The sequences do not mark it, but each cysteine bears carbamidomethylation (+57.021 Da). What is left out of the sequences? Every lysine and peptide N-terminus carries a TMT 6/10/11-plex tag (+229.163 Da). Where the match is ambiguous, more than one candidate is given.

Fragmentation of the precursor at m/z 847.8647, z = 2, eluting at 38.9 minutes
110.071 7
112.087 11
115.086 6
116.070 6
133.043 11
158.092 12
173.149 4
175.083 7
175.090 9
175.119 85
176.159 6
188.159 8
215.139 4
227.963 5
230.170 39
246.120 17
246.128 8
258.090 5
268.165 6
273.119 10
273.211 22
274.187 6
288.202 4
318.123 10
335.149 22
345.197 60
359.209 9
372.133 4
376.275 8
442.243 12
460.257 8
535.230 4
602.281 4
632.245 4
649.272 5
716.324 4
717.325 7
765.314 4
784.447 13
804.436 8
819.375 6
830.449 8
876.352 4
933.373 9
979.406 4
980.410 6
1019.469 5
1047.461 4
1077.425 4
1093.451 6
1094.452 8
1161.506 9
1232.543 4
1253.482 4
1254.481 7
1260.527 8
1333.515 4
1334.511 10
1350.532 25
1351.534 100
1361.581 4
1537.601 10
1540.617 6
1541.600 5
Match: DPCNCGLNAECR
Posterior probability: 0.99
Molecular formula: C62[13C]4H108N21[15N]O24S3
Calculated monoisotopic mass: 1693.7174 Da
Bond coverage: 10 of 11
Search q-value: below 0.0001
Source protein: Dumpy, isoform Q (dpy, M9PB30)
Position in protein: 22188-22199
Taxon: Drosophila melanogaster
Assignments: imm R-NH3 = 112.087, imm C(cam) = 133.043, y1-NH3 = 158.092, y1 = 175.119, intact tag = 230.170, y2-NH3 = 318.123, y2 = 335.149, b1 = 345.197, int. PCN = 372.133, y4 = 535.230, b3 = 602.281, y5-NH3 = 632.245, y5 = 649.272, b4 = 716.324, y7 = 819.375, b5 = 876.352, b6 = 933.373, y8 = 979.406, y9 = 1093.451, y10 = 1253.482, y11-NH3 = 1333.515, y11 = 1350.532

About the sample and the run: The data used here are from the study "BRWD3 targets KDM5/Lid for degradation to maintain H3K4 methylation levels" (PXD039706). Taxon: Drosophila melanogaster. Experimental condition: material: embryos; time: 18-24 h after egg laying; extract: anti-HA immunoprecipitation; mixed conditions: BRWD3-HA IP and Oregon-R control IP, 3 replicates each. The protein sample was treated with trypsin for digestion. The fragmentation method was HCD, and the measurements were made on Orbitrap Fusion.